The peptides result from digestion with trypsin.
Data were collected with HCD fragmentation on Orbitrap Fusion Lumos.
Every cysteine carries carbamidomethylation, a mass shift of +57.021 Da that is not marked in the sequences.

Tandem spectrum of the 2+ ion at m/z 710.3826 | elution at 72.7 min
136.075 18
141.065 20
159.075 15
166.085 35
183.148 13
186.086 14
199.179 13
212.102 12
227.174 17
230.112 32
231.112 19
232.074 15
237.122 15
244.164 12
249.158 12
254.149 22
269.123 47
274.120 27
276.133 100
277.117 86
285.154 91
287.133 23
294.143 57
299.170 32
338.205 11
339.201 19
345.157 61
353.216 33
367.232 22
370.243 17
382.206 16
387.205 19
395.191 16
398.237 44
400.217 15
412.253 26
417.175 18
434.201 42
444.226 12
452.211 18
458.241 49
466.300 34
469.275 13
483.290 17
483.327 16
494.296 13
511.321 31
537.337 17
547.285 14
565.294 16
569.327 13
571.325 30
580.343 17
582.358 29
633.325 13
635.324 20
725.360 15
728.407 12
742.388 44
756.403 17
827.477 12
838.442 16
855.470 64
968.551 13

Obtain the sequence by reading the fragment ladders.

A neutral mass of 1418.751 Da follows from the precursor at m/z 710.3826 with charge 2+.

Here is the y series, read from the C-terminus and starting from water plus a proton (19.018):
y1 166.085: +147.067 = F
y2 294.143: +128.058 = Q
y3 395.191: +101.048 = T
y4 452.211: +57.020 = G
y5 565.294: +113.083 = L/I
Between the last y ion and the whole peptide (MH+): 854.46 = a gap (residues unknown)

b ladder from the N-terminus, baseline proton = 1.007:
b ion 285.154: +284.147 = perhaps F + H, or Q + R (order unknown)
b ion 398.237: +113.083 = L/I
b ion 511.321: +113.084 = L/I
b ion 582.358: +71.037 = A
b ion 742.388: +160.030 = C(+57.02)
b ion 855.470: +113.082 = L/I
b ion 968.551: +113.081 = L/I

Putting the steps together: (284.147 Da)LLACLLGTQF. This is not a full sequence. L is written for L/I.

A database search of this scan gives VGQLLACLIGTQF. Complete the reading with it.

VGQ weighs 284.148, for the gap of 284.147.
The whole peptide comes to 1418.759 Da, against 1418.751 measured.

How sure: high
Annotated peaks: [(276.133, "y2-H2O"), (285.154, "b3"), (277.117, "y2-NH3"), (855.470, "b8"), (345.157, "int LAC"), (294.143, "y2"), (458.241, "int LLAC"), (269.123, "int GTQ-H2O"), (742.388, "b7"), (398.237, "b4"), (434.201, "y4-H2O"), (166.085, "y1"), (299.170, "int GQL"), (511.321, "b5"), (582.358, "b6"), (412.253, "int GQLL"), (287.133, "int GTQ"), (387.205, "int CLI"), (452.211, "y4"), (370.243, "a4"), (838.442, "b8-NH3"), (395.191, "y3"), (483.327, "a5"), (565.294, "y5"), (400.217, "int IGTQ"), (725.360, "b7-NH3"), (547.285, "y5-H2O"), (968.551, "b9"), (494.296, "b5-NH3"), (444.226, "int CLIG"), (827.477, "a8")]